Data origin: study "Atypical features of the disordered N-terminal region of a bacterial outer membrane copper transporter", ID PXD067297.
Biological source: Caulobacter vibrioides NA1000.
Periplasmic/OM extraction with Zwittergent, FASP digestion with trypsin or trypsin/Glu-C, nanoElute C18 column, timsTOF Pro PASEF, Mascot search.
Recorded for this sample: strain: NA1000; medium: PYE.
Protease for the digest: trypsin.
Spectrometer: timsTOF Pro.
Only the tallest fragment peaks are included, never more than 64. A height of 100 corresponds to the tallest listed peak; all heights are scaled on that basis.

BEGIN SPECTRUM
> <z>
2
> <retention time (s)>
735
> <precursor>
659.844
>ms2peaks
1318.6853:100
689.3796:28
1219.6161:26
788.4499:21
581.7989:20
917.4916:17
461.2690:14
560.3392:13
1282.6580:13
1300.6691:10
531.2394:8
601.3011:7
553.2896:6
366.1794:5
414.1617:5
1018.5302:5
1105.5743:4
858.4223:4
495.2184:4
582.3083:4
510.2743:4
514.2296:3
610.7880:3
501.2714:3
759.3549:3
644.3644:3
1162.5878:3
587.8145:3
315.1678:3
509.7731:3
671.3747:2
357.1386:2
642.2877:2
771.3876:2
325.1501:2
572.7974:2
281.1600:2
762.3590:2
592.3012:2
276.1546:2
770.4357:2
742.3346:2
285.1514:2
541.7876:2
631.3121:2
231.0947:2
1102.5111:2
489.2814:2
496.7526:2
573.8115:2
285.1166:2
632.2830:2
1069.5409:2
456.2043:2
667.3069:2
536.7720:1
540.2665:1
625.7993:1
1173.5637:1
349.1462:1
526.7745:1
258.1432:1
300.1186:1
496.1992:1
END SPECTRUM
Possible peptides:
- VGGSTEVEVK[+57.0215]EK (90%)
Mods: carbamidomethylation on K10
Elemental formula: C55H95N15O22
Matched intensity: 73%
Bond coverage: 10 of 11
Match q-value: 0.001
Protein match: Chaperonin GroEL (groEL, B8H163)
Organism: Caulobacter vibrioides
Measured neutral mass: 1317.673 Da
Order taken from the database: E11-K12
Fragment ions: 276.1546: y2 +EK, 461.2690: y3 +K[+57.0215], 560.3392: y4 +V, 689.3796: y5 +E, 788.4499: y6 +V, 917.4916: y7 +E, 1018.5302: y8 +T, 509.7731: y8^2+, 1105.5743: y9 +S, 553.2896: y9^2+, 1162.5878: y10 +G, 581.7989: y10^2+, 1219.6161: y11 +G, 531.2394: b6, 759.3549: b8 +VE, 858.4223: b9 +V, 258.1432: y2-H2O, 671.3747: y5-H2O, 770.4357: y6-H2O, 572.7974: y10-H2O^2+, 601.3011: y11-H2O^2+, 1318.6853: p, 231.0947: int TE, 315.1678: int K[+57.0215]E